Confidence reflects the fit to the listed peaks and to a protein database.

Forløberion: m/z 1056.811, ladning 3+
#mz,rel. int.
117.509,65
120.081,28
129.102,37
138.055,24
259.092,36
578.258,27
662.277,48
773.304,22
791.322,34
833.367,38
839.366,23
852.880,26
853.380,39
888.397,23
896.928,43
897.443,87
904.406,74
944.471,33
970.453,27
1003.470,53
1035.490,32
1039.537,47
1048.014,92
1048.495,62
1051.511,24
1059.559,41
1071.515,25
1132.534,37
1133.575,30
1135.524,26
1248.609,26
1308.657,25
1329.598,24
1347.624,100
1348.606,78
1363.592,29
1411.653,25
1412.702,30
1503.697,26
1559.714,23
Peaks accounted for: 662.277: y5; 791.322: y6; 904.406: y7; 1003.470: y8; 1132.534: y9; 1347.624: y11; 1503.697: y13; 1363.592: b12; 833.367: b15^2; 259.092: y2-H2O; 773.304: y6-H2O; 1329.598: y11-H2O; 970.453: b8-NH3; 852.880: b16-H2O^2; 853.380: b16-NH3^2; 120.081: imm(F)
Peptide call: VTM(+15.99)QNLFHDGGFSNTGVSQEVIEHFTEE
Certainty: 0.90
Formula: C137H202N36O49S | Calculated mass: 3167.4142 Da | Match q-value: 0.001 | Species: Cellulophaga lytica | Measured neutral mass: 3167.411 Da

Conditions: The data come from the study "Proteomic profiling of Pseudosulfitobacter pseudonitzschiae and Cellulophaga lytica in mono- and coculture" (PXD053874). The study's record names Cellulophaga lytica and Pseudosulfitobacter pseudonitzschiae. Sample details: material: cells from agar colonies; medium: RMAR agar (1.2% agar). Proteins were digested with trypsin. Instrument: Orbitrap Exploris 480 (fragmentation by HCD).